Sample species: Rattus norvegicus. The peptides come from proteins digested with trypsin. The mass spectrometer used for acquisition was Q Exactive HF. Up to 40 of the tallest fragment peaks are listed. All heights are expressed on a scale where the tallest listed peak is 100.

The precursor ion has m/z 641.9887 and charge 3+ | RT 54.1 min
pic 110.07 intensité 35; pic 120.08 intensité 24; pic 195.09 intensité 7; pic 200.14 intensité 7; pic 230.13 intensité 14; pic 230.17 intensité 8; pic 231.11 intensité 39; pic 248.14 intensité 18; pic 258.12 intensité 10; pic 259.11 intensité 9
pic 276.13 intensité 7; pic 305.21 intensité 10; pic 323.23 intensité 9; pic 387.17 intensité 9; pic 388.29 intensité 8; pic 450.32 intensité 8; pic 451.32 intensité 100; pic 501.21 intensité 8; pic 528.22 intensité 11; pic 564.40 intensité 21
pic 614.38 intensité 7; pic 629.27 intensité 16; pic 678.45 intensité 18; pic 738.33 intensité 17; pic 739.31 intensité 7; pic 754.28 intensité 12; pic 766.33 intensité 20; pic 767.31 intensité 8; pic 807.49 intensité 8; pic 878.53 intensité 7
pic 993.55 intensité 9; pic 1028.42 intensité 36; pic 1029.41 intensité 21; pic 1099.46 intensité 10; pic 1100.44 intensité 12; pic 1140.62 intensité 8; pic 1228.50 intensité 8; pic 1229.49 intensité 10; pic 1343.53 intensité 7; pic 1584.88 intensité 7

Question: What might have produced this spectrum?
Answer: QFQDAGHFDAENIK(tmtpro) (prob. 0.99)

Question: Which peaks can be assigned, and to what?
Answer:
451.32 → y1
564.40 → y2
678.45 → y3
807.49 → y4
878.53 → y5
993.55 → y6
1140.62 → y7
276.13 → b2
258.12 → b2-H2O
259.11 → b2-NH3
387.17 → b3-NH3
501.21 → b4-H2O
629.27 → b6-H2O
766.33 → b7-H2O
767.31 → b7-NH3
1028.42 → b9-H2O
1029.41 → b9-NH3
1099.46 → b10-H2O
1100.44 → b10-NH3
1228.50 → b11-H2O
1229.49 → b11-NH3
1343.53 → b12-NH3
248.14 → a2
195.09 → internal GH
110.07 → immonium H
120.08 → immonium F
305.21 → whole tag

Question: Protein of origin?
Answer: Spectrin alpha chain, non-erythrocytic 1 (Sptan1, P16086), residues 743 to 756 (shared; other genes: 2).

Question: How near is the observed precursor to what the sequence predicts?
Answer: The error is -0.2 ppm relative to the theoretical m/z of 641.9889.